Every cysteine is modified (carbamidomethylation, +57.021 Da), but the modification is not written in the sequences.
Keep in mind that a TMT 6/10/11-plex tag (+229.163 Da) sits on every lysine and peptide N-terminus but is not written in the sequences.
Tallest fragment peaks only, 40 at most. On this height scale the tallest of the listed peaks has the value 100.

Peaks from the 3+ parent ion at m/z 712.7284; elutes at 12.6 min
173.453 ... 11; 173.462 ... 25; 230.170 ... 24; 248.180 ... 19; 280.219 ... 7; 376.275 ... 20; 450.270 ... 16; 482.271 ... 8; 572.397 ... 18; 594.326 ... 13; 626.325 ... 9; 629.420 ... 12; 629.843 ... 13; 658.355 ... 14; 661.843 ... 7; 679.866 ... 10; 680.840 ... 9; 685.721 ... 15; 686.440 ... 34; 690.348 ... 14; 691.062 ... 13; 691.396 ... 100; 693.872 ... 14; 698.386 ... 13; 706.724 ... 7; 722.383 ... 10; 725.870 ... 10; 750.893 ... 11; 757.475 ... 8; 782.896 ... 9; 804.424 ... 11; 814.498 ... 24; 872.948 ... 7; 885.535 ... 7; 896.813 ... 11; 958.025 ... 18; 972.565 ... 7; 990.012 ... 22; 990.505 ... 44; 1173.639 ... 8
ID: KM[+15.9949]NDSNSAGAGGPVK, very strong, 99%
Mods: oxidation on M2 | Calculated mass: 2135.1613 Da | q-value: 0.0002 | Species: Homo sapiens | Precursor neutral mass: 2135.163 Da | Residues whose order the peaks leave open: K1-D4, S5-N6, P13-V14
Identified fragments: 230.170 [cleaved tag] | 376.275 [y1] | 482.271 [b4 2+] | 572.397 [y3] | 626.325 [b7 2+] | 629.420 [y4] | 661.843 [b8 2+] | 686.440 [y5] | 690.348 [b9 2+] | 691.396 [precursor-CH4SO 3+] | 706.724 [precursor-H2O 3+] | 725.870 [b10 2+] | 757.475 [y6] | 782.896 [b12 2+] | 814.498 [y7] | 885.535 [y8] | 972.565 [y9] | 1173.639 [y11]

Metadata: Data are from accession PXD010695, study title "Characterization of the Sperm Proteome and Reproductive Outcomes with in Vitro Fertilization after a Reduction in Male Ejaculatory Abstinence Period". This one is from Homo sapiens. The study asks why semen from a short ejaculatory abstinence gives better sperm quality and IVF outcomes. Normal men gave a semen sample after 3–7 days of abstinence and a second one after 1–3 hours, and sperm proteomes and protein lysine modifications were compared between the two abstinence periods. Conditions of this sample: material: sperm from semen; clinical group: normal. The enzyme used for digestion was trypsin. Precursors were fragmented using HCD; instrument: Orbitrap Fusion.